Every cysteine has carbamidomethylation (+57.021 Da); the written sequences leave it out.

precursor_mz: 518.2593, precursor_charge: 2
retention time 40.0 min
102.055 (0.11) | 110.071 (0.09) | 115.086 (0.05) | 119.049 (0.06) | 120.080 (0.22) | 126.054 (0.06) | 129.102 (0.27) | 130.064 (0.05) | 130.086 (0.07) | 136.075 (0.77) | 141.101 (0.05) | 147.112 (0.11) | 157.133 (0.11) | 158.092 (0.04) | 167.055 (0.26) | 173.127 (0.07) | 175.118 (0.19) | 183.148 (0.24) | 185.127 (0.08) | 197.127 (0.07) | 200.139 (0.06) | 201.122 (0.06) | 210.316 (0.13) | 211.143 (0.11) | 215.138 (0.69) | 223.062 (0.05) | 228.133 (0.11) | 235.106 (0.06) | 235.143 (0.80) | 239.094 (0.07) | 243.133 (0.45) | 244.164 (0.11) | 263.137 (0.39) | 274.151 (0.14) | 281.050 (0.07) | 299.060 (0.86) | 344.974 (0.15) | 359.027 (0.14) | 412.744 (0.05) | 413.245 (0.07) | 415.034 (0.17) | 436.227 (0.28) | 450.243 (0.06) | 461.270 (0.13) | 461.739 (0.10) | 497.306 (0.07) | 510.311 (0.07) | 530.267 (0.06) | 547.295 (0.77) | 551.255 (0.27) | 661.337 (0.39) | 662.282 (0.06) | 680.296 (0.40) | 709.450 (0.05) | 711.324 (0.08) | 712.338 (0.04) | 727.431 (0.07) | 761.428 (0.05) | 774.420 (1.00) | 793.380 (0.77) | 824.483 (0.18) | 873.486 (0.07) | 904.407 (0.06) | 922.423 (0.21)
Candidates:
1. LEIEDFNR, probability 99%
Modified residues: none
Chemical formula: C45H70N12O16
Error: +0.7 ppm
Cleavages seen: 6 of 7
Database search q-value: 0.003
Source protein: dihydroxy-acid dehydratase (LOC116304635, A0A6P8IVZ7)
Protein positions: 284-291
Measured neutral mass: 1034.504 Da
Peak identities: 102.055 (E immonium); 120.080 (F immonium); 158.092 (y1-NH3+); 175.118 (y1+); 215.138 (a2+); 243.133 (b2+); 436.227 (y3+); 551.255 (y4+); 662.282 (y5-H2O+); 680.296 (y5+); 793.380 (y6+); 904.407 (y7-H2O+); 922.423 (y7+)

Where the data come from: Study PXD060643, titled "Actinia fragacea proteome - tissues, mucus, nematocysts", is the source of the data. Taxonomy: Actinia fragacea. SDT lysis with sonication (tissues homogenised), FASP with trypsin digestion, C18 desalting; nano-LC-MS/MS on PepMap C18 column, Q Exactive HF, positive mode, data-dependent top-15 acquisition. Sample details: extract: SDT buffer protein extract, trypsin digest. Proteins were subjected to digestion with trypsin. MS instrument: Q Exactive HF.